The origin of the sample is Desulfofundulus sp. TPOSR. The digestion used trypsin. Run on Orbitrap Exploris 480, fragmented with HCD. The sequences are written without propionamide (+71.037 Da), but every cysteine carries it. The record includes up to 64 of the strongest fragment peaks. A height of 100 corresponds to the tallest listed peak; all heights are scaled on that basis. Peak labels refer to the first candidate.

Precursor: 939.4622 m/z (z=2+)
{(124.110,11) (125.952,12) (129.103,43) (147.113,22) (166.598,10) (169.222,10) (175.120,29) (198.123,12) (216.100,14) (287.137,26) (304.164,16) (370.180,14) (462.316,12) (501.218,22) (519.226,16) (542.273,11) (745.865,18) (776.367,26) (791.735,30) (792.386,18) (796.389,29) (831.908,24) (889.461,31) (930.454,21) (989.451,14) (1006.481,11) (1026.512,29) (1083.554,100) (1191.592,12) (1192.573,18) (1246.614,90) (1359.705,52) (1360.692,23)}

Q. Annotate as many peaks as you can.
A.
  175.120 y1
  216.100 b2
  287.137 b3
  304.164 y2
  370.180 b4-H2O
  501.218 b5-H2O
  519.226 b5
  542.273 y9(2+)
  745.865 y12(2+)
  776.367 y6
  796.389 y13(2+)
  831.908 y14(2+)
  889.461 y7
  930.454 precursor-H2O(2+)
  989.451 b9
  1026.512 y8
  1083.554 y9
  1246.614 y10
  1359.705 y11

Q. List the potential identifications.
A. TNATMLYGHIETIEER
Assignment confidence: very high, 99%
Also possible: n/a

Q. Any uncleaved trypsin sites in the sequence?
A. It has none.

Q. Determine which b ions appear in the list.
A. b2, b3, b5 and b9.